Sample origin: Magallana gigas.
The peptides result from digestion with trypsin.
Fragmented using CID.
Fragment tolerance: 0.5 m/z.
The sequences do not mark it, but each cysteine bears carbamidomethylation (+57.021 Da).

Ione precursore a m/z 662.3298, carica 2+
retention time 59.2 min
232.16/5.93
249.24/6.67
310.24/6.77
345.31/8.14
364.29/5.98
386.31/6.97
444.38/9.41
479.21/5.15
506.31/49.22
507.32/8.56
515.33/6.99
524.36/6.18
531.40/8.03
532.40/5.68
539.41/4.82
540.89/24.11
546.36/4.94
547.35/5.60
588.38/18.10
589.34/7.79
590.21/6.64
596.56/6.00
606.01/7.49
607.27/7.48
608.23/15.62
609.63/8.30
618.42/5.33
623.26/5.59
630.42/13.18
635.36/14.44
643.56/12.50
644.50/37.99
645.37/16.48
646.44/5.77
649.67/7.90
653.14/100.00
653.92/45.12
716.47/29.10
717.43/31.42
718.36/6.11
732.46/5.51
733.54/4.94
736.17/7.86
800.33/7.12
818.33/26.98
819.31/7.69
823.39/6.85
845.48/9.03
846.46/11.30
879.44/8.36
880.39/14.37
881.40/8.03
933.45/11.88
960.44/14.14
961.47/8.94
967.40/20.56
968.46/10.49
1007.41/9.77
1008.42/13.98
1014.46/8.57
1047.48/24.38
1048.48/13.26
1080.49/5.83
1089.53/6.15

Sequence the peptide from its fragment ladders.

Converting the precursor at m/z 662.3298 (2+) to neutral mass gives 1322.645 Da.

Stepping through the y ions from the C-terminus, beginning from water plus a proton (19.018):
y2 232.16: +213.14 = a gap, perhaps G + R, or N + V
y3 345.31: +113.15 = L/I
y4 444.38: +99.07 = V
y5 531.40: +87.02 = S
y6 588.38: +56.98 = G
y7 717.43: +129.05 = E
y8 846.46: +129.03 = E
y9 933.45: +86.99 = S
y10 1047.48: +114.03 = N
From the last y ion to the whole peptide (MH+): 276.17 = a gap, perhaps E + F, or E + M(+15.99), or L/I + Y

b ions: N-terminus first, starting mass one proton (1.007):
b? 607.27: +606.26 = a stretch that the mass alone does not identify
b? 880.39: +273.12 = a gap, perhaps C(+57.02) + L/I, or S + W

Putting the steps together: (276.17 Da)NSEEGSVL(213.14 Da). This is not a full sequence. L stands for leucine or isoleucine, which have the same mass.

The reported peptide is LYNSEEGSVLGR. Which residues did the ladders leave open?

LY accounts for the 276.17 gap (calc. 276.147).
GR accounts for the 213.14 gap (calc. 213.123).
The peptide's calculated mass is 1322.647 Da.

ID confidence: 0.99
Annotated peaks:
- 232.16: y2
- 249.24: a2
- 345.31: y3
- 444.38: y4
- 524.36: y10^2
- 531.40: y5
- 588.38: y6
- 606.01: y11^2
- 607.27: b5
- 653.14: prec-H2O^2
- 717.43: y7
- 846.46: y8
- 880.39: b8
- 881.40: b8 iso1
- 933.45: y9
- 1047.48: y10
- 1048.48: y10 iso1